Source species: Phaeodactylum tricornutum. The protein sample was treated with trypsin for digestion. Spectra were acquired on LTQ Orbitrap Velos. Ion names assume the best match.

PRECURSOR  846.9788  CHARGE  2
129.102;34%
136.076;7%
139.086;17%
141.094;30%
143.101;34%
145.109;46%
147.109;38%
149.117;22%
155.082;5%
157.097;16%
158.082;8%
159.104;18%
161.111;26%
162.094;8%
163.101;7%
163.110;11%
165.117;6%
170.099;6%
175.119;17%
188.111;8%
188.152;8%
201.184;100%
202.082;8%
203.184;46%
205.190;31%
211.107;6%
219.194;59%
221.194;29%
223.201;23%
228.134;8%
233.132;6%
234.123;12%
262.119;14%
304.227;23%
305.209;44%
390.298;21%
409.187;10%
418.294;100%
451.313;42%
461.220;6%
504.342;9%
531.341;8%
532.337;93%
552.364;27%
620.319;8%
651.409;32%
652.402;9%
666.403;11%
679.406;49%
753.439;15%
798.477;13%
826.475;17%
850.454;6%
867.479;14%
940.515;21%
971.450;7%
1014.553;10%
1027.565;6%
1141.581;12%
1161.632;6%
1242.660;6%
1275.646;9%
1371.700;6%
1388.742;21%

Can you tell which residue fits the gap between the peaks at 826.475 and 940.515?
Taking the difference yields 114.040, in agreement with asparagine (N), residue mass 114.043.

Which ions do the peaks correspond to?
{"418.29": "b(1)", "532.34": "b(2)", "679.41": "b(3)", "305.21": "whole tag", "451.31": "y(1)", "651.41": "a(3)", "552.36": "y(2)", "390.30": "a(1)", "940.52": "b(5)", "826.48": "b(4)", "753.44": "y(4)", "867.48": "y(5)", "798.48": "a(4)", "1141.58": "b(7)", "666.40": "y(3)", "409.19": "internal NFF", "1014.55": "y(6)", "1275.65": "y(8)", "504.34": "a(2)", "1161.63": "y(7)", "850.45": "y(5)-NH3", "1027.57": "b(6)", "1242.66": "b(8)"}

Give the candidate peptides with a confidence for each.
(+304.21)-INFFNSNTK(+304.21) (99%)

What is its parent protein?
Ribosomal protein S2 (rps2, A0A6G7IUY6), residues 212 to 220.

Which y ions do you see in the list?
y1, y2, y3, y4, y5, y6, y7 and y8.

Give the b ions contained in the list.
b1, b2, b3, b4, b5, b6, b7 and b8.

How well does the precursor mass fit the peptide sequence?
Theoretical m/z 846.9801; mass error -1.5 ppm.